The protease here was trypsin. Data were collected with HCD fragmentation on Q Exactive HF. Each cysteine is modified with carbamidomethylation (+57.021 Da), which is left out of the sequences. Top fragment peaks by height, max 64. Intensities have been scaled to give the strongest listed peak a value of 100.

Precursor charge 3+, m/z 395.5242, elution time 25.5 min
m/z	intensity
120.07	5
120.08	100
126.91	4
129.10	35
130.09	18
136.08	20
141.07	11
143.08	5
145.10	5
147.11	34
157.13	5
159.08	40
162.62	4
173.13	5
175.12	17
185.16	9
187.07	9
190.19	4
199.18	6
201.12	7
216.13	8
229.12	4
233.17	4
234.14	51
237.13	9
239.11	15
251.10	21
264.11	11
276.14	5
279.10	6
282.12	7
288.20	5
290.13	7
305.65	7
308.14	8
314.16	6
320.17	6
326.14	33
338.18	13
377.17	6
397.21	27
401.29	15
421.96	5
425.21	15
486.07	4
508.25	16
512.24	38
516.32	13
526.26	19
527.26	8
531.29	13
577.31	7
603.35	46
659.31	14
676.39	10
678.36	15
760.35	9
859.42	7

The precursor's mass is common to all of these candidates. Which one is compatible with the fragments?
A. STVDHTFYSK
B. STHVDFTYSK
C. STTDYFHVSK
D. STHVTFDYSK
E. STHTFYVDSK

The answer is STHVTFDYSK, option D. Per candidate, the matched b and y ions number 3 for A, 7 for B, 2 for C, 10 for D and 4 for E.

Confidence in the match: confident
Labelled peaks: imm. F 120.08, y1-18 129.10, y1-17 130.09, imm. Y 136.08, y1 147.11, internal VT-28 173.13, internal VT 201.12, y2-18 216.13, y2 234.14, internal HV 237.13, internal TH 239.11, internal YS 251.10, internal DY 279.10, b3-18 308.14, internal THV-18 320.17, b3 326.14, internal THV 338.18, y3 397.21, b4 425.21, b5-18 508.25, y4 512.24, b5 526.26, y5 659.31, y6 760.35, y7 859.42